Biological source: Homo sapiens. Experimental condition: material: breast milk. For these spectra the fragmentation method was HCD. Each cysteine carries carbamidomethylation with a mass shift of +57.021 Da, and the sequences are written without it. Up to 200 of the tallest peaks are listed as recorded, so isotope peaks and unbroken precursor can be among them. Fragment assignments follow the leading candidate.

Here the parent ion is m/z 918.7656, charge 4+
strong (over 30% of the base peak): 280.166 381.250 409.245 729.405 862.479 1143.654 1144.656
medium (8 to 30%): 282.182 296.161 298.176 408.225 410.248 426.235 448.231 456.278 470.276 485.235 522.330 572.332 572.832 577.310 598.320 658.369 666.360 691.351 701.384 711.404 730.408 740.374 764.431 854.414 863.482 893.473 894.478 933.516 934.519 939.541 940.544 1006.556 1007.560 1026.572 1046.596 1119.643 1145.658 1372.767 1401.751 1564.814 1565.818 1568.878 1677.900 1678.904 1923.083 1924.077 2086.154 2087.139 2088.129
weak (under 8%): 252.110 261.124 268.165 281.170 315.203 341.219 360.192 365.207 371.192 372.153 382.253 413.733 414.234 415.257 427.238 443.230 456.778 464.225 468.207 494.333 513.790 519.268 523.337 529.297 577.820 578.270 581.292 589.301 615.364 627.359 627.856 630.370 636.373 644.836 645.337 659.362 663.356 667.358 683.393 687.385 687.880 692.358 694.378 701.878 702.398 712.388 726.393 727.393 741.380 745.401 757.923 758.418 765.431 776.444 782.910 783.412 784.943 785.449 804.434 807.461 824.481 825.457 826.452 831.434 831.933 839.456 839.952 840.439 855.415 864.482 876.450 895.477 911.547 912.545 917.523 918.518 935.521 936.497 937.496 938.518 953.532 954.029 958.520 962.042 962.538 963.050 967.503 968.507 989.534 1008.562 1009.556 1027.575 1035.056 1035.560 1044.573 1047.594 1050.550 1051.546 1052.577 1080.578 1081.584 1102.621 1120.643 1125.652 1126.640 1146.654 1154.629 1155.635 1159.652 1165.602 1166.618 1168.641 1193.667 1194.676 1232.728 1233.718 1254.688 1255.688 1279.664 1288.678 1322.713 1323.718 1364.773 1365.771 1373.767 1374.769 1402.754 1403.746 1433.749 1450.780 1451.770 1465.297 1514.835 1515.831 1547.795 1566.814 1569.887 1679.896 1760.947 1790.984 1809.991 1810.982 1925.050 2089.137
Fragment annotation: y4 at 415.257 | y5 +N at 529.297 | y6 +H at 666.360 | y8 +PV at 862.479 | y9 +A at 933.516 | y10 +L at 1046.596 | y11 +P at 1143.654 | y11²⁺ at 572.332 | y13 +TQ at 1372.767 | y15 +PV at 1568.878 | y15²⁺ at 784.943 | y21²⁺ at 1154.629 | y11-H2O at 1125.652 | y11-NH3 at 1126.640 | y12-NH3 at 1254.688 | y12-H2O²⁺ at 627.359 | b3-NH3 at 296.161 | b4-NH3 at 409.245 | b5-NH3 at 522.330 | b6-NH3 at 636.373 | b7-NH3 at 764.431 | b8-NH3 at 893.473 | b9-NH3 at 1006.556 | b10-NH3 at 1119.643 | b11-NH3 at 1232.728 | b16-NH3 at 1809.991 | b17-NH3 at 1923.083 | b17-NH3²⁺ at 962.042 | b18-NH3 at 2086.154 | precursor⁴⁺ at 918.518 | internal HN at 252.110 | internal YP at 261.124 | internal APV at 268.165 | internal PVT-H2O at 280.166 | internal PLA at 282.182 | internal PVT at 298.176 | internal LLN at 341.219 | internal YPV at 360.192 | internal QEL at 371.192 | internal NQE at 372.153 | internal LAPV at 381.250 | internal LNPT at 426.235 | internal PVHN at 448.231 | internal PTHQ at 464.225 | internal LNQE at 485.235 | internal PTHQI at 577.310 | internal PLAPVH at 615.364 | internal PVHNPI at 658.369 | internal PTHQIY at 740.374 | internal PVT-H2O iso1 at 281.170 | internal LAPV iso1 at 382.253 | b4-NH3 iso1 at 410.248 | internal LNPT iso1 at 427.238 | b5-NH3 iso1 at 523.337 | y11²⁺ iso1 at 572.832 | y12-H2O²⁺ iso1 at 627.856 | y6 iso1 at 667.358 | internal PTHQIY iso1 at 741.380 | b7-NH3 iso1 at 765.431 | y15²⁺ iso1 at 785.449 | y8 iso1 at 863.482 | y8 iso2 at 864.482 | b8-NH3 iso1 at 894.478 | b8-NH3 iso2 at 895.477 | y9 iso1 at 934.519 | y9 iso2 at 935.521 | b17-NH3²⁺ iso1 at 962.538 | b9-NH3 iso1 at 1007.560 | b9-NH3 iso2 at 1008.562 | y10 iso1 at 1047.594 | b10-NH3 iso1 at 1120.643 | y11 iso1 at 1144.656 | y11 iso2 at 1145.658 | y11 iso3 at 1146.654 | y12-NH3 iso1 at 1255.688 | y13 iso1 at 1373.767 | y13 iso2 at 1374.769 | y15 iso1 at 1569.887 | b16-NH3 iso1 at 1810.982 | b17-NH3 iso1 at 1924.077
Putative peptide: QALLLNQELLLNPTHQIYPVTQPLAPVHNPISV picked at isotope +1 (likely); or Q(deam)ALLLNQELLLNPTHQIYPVTQPLAPVHNPISV (unlikely)
Observed mass: 3671.033 Da (M+1 peak)